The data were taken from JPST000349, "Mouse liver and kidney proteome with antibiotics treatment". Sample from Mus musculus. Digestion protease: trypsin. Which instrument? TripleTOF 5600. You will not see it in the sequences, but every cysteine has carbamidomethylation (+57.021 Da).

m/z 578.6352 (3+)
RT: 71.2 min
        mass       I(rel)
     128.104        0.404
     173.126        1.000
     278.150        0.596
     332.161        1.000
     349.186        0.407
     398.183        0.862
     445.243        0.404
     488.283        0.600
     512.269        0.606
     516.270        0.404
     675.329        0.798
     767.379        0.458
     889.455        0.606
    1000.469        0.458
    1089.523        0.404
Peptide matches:
  SIPAYLAETLYYAMK | highly likely, 90%
Formula: C82H124N16O23S; Cleavages seen: 6 of 14; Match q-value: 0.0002; Source protein: Annexin A5 (Anxa5, P48036); Protein positions: 244-258; Observed mass: 1732.884 Da; Order not shown by the fragments: S1-I2, P3-L6, A7-E8, T9-L10, M14-K15
Explained peaks: 278.150 -> y2, 349.186 -> y3, 675.329 -> y5, 889.455 -> y7, 1089.523 -> y9, 767.379 -> y13++, 332.161 -> y3-NH3, 1000.469 -> y8-H2O, 173.126 -> a2, 445.243 -> internal-IPAY